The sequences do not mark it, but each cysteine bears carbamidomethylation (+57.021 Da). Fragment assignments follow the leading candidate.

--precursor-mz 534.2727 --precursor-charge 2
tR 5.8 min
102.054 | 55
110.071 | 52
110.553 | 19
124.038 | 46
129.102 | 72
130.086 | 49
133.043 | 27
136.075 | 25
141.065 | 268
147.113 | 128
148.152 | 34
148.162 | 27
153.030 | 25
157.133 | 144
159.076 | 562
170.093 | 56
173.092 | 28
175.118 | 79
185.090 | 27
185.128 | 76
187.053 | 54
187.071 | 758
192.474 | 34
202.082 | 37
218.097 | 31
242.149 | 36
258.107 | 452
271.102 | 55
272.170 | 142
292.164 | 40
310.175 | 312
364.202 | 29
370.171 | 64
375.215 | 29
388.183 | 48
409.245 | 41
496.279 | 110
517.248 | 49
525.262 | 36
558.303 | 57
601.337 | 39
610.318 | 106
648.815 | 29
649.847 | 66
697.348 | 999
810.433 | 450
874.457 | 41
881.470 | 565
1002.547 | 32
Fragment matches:
m/z 147.11: y1
m/z 310.18: y2
m/z 409.25: y3
m/z 496.28: y4
m/z 610.32: y5
m/z 697.35: y6
m/z 810.43: y7
m/z 881.47: y8
m/z 187.07: b2
m/z 258.11: b3
m/z 129.10: y1-H2O
m/z 130.09: y1-NH3
m/z 292.16: y2-H2O
m/z 159.08: a2
m/z 525.26: p-H2O²⁺
m/z 157.13: int. AL-CO
m/z 185.13: int. AL
m/z 202.08: int. SN
m/z 388.18: int. SNSV
m/z 102.05: imm E
m/z 136.08: imm Y
Top candidate: GEALSNSVYK (high, 99%)
Chemical formula: C46H74N12O17
Intensity explained: 77%
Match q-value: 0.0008

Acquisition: Digestion was done with trypsin. The experiment used Orbitrap Fusion Lumos as its mass spectrometer.